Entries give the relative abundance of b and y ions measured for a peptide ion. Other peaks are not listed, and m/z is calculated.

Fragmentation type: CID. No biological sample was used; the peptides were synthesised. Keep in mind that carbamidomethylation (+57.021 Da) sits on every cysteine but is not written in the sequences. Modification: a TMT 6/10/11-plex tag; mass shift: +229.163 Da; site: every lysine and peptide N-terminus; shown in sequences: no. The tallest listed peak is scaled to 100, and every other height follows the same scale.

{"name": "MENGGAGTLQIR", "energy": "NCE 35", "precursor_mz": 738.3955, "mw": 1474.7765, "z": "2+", "peaks": {"288.203": [7, "y2"], "344.211": [3, "y6²⁺"], "361.211": [34, "b1"], "379.730": [2, "y7²⁺"], "416.262": [10, "y3"], "490.253": [70, "b2"], "529.346": [12, "y4"], "558.294": [3, "y11²⁺"], "604.296": [38, "b3"], "630.393": [11, "y5"], "661.318": [28, "b4"], "687.415": [21, "y6"], "718.339": [50, "b5"], "758.452": [12, "y7"], "789.376": [40, "b6"], "815.473": [25, "y8"], "846.398": [20, "b7"], "872.495": [51, "y9"], "947.445": [47, "b8"], "986.538": [100, "y10"], "1060.529": [33, "b9"], "1115.580": [62, "y11"], "1188.588": [49, "b10"], "1301.672": [40, "b11"]}}

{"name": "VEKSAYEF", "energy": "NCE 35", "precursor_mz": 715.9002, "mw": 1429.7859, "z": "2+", "peaks": {"329.239": [6, "b1"], "451.789": [12, "b4²⁺"], "458.281": [7, "b2"], "487.263": [31, "y6²⁺"], "568.839": [47, "b6²⁺"], "633.361": [100, "b7²⁺"], "815.539": [2, "b3"], "902.571": [2, "b4"], "973.608": [14, "b5"], "1102.562": [12, "y7"], "1136.672": [2, "b6"]}}

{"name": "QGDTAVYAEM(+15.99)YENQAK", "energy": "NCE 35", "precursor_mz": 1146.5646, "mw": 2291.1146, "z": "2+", "peaks": {"358.229": [7, "b1"], "376.276": [20, "y1"], "415.250": [5, "b2"], "447.313": [14, "y2"], "530.277": [100, "b3"], "575.371": [8, "y3"], "631.325": [17, "b4"], "689.414": [30, "y4"], "702.362": [46, "b5"], "801.430": [82, "b6"], "818.457": [16, "y5"], "964.494": [52, "b7"], "981.520": [25, "y6"], "1035.531": [37, "b8"], "1128.556": [42, "y7"], "1164.573": [33, "b9"], "1257.598": [16, "y8"], "1311.609": [10, "b10"], "1328.635": [27, "y9"], "1474.672": [10, "b11"], "1491.699": [40, "y10"], "1590.767": [11, "y11"], "1603.715": [11, "b12"], "1661.804": [6, "y12"], "1717.758": [4, "b13"], "1762.852": [36, "y13"], "1845.816": [7, "b14"], "1877.879": [1, "y14"], "1916.853": [13, "b15"], "1934.900": [6, "y15"]}}

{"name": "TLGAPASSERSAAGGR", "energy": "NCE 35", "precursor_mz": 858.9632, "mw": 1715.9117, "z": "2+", "peaks": {"331.218": [16, "b1"], "431.236": [5, "y5"], "444.302": [21, "b2"], "489.242": [4, "y10²⁺"], "501.323": [44, "b3"], "518.268": [33, "y6"], "572.361": [51, "b4"], "573.286": [26, "y12²⁺"], "600.333": [16, "b10²⁺"], "608.805": [5, "y13²⁺"], "637.316": [14, "y14²⁺"], "669.413": [12, "b5"], "674.369": [26, "y7"], "679.367": [14, "b12²⁺"], "693.858": [14, "y15²⁺"], "714.886": [9, "b13²⁺"], "740.450": [23, "b6"], "743.397": [5, "b14²⁺"], "771.907": [58, "b15²⁺"], "803.412": [7, "y8"], "827.482": [100, "b7"], "890.444": [4, "y9"], "914.514": [9, "b8"], "977.476": [2, "y10"], "1043.557": [33, "b9"], "1145.566": [14, "y12"], "1199.658": [11, "b10"], "1216.603": [7, "y13"], "1273.624": [4, "y14"], "1286.690": [5, "b11"], "1357.727": [2, "b12"], "1386.708": [4, "y15"], "1485.786": [4, "b14"], "1542.807": [23, "b15"]}}

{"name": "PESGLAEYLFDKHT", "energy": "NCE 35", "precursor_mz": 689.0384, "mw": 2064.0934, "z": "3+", "peaks": {"257.124": [6, "y2"], "307.695": [6, "y3²⁺"], "365.208": [6, "y4²⁺"], "438.742": [10, "y5²⁺"], "456.266": [5, "b2"], "495.285": [7, "y6²⁺"], "543.298": [2, "b3"], "576.816": [11, "y7²⁺"], "600.319": [7, "b4"], "614.382": [11, "y3"], "641.337": [4, "y8²⁺"], "676.856": [7, "y9²⁺"], "713.403": [15, "b5"], "729.409": [20, "y4"], "733.398": [3, "y10²⁺"], "761.909": [1, "y11²⁺"], "784.440": [13, "b6"], "805.425": [5, "y12²⁺"], "869.946": [1, "y13²⁺"], "876.478": [26, "y5"], "904.995": [100, "b12²⁺"], "913.483": [47, "b7"], "973.525": [1, "b13²⁺"], "989.562": [6, "y6"], "1076.546": [20, "b8"], "1152.625": [2, "y7"], "1189.630": [9, "b9"], "1336.699": [2, "b10"], "1451.726": [9, "b11"]}}

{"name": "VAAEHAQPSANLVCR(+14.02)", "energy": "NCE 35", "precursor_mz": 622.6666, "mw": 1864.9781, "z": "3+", "peaks": {"329.239": [1, "b1"], "349.165": [3, "y2"], "369.211": [54, "b5²⁺"], "400.276": [2, "b2"], "404.729": [36, "b6²⁺"], "448.234": [5, "y3"], "465.745": [24, "y8²⁺"], "468.759": [83, "b7²⁺"], "471.313": [5, "b3"], "517.285": [3, "b8²⁺"], "529.774": [2, "y9²⁺"], "560.801": [3, "b9²⁺"], "561.318": [3, "y4"], "565.293": [3, "y10²⁺"], "596.320": [5, "b10²⁺"], "600.355": [45, "b4"], "653.341": [4, "b11²⁺"], "675.361": [6, "y5"], "709.883": [6, "b12²⁺"], "737.414": [15, "b5"], "746.398": [6, "y6"], "759.417": [2, "b13²⁺"], "769.381": [1, "y14²⁺"], "808.451": [14, "b6"], "833.430": [7, "y7"], "839.433": [3, "b14²⁺"], "930.483": [100, "y8"], "936.510": [10, "b7"], "1058.541": [8, "y9"], "1129.578": [4, "y10"]}}

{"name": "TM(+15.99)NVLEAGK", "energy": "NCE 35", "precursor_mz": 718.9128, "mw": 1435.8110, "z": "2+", "peaks": {"331.218": [16, "b1"], "376.276": [24, "y1"], "433.297": [48, "y2"], "478.253": [9, "b2"], "480.290": [1, "y7²⁺"], "504.334": [100, "y3"], "553.807": [2, "y8²⁺"], "592.296": [16, "b3"], "633.377": [48, "y4"], "691.365": [41, "b4"], "746.461": [66, "y5"], "804.449": [24, "b5"], "845.529": [22, "y6"], "933.491": [51, "b6"], "959.572": [23, "y7"], "1004.528": [23, "b7"], "1061.550": [8, "b8"], "1106.608": [8, "y8"]}}